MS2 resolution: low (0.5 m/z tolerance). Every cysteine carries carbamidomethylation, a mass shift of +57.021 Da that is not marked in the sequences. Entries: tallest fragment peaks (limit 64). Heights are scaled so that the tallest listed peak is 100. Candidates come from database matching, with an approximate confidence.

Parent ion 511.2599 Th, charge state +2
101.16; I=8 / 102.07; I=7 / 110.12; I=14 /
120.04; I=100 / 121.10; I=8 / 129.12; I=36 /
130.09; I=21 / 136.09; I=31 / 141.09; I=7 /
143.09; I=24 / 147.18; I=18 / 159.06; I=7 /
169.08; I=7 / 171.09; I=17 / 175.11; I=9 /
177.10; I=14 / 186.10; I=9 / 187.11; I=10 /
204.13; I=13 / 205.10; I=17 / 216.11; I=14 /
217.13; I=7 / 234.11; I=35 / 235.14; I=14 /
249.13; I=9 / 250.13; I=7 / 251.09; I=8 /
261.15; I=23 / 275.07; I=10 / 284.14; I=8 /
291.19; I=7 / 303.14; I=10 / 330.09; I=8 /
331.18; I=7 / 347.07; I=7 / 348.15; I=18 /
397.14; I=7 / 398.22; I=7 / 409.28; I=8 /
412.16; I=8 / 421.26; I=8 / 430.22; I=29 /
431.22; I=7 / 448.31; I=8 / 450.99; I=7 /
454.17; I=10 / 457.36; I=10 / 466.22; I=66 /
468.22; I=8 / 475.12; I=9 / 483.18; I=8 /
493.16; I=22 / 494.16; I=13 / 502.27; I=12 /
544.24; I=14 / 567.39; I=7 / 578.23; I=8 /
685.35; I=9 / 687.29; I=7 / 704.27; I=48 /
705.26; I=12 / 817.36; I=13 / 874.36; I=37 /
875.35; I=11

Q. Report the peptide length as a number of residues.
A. The peptide has 9 residues.

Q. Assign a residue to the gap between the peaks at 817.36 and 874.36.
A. Taking the difference yields 57.00, in agreement with glycine (G), residue mass 57.02.

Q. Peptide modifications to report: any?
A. Modifications to report: none.

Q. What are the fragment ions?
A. y1+ +K = 147.18, y2+ +S = 234.11, y4+ +PV = 430.22, y5+ +N = 544.24, y6+ +C = 704.27, y7+ +I = 817.36, y7++ = 409.28, y8+ +G = 874.36, b2+ +FG = 205.10, y1-H2O+ = 129.12, y4-H2O+ = 412.16, y6-NH3+ = 687.29, b2-H2O+ = 187.11, a2+ = 177.10, y2-H2O+ or y4++ = 216.11, prec-H2O++ = 502.27, y4+ M+1 = 431.22, y6+ M+1 = 705.26

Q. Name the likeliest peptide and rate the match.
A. FGICNPVSK - 99%

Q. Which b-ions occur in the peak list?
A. b2.

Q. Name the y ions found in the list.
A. y1, y2, y4, y5, y6, y7 and y8.

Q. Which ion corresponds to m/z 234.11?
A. Ion: y2+. m/z: 234.11. Corresponds to the last 2 residues (SK), charge 1+.